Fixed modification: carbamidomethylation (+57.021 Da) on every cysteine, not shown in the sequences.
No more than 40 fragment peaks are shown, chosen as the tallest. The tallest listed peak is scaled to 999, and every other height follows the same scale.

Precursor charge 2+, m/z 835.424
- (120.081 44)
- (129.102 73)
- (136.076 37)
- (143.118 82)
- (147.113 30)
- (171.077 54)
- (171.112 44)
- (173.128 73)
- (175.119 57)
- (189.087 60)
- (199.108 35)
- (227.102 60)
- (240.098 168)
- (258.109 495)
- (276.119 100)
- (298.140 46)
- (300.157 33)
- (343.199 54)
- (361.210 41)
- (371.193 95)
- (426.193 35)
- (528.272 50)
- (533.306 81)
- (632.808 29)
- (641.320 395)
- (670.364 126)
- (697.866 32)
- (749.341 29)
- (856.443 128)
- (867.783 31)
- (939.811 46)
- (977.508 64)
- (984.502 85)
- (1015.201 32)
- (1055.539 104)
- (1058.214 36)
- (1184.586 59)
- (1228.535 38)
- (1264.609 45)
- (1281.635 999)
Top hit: STSIPEAQWHSSLAR
Confidence in the match: 99%
Alternatives: none
Mods: none
Monoisotopic mass: 1668.8220 Da
Intensity explained: 77%
Source protein: Fatty acid synthase (FASN, P49327)
Taxon: Homo sapiens
Observed mass: 1668.833 Da
Specificity: one end was not made by the enzyme
Residues the ladder does not order: S1-T2, S11-A14
Peak identities: y(11)+ 1281.635, b(3)-H2O+ 258.109, y(11)++ 641.320, y(7)+ 856.443, y(6)+ 670.364, y(9)+ 1055.539, b(3)+ 276.119, b(4)-H2O+ 371.193, y(8)+ 984.502, y(5)+ 533.306, b(2)+ 189.087, PE internal 227.102, y(10)+ 1184.586, y(1)+ 175.119, b(2)-H2O+ 171.077, y(9)++ 528.272, PEA internal 298.140, y(11)-NH3+ 1264.609, PE-CO internal 199.108, y(12)++ 697.866, y(11)-NH3++ 632.808, PEAQWH internal 749.341

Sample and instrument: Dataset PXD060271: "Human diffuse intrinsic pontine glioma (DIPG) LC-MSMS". Organism of origin: Homo sapiens. Enzyme used for proteolysis: trypsin. MS2 spectra: HCD, acquired on Q Exactive HF.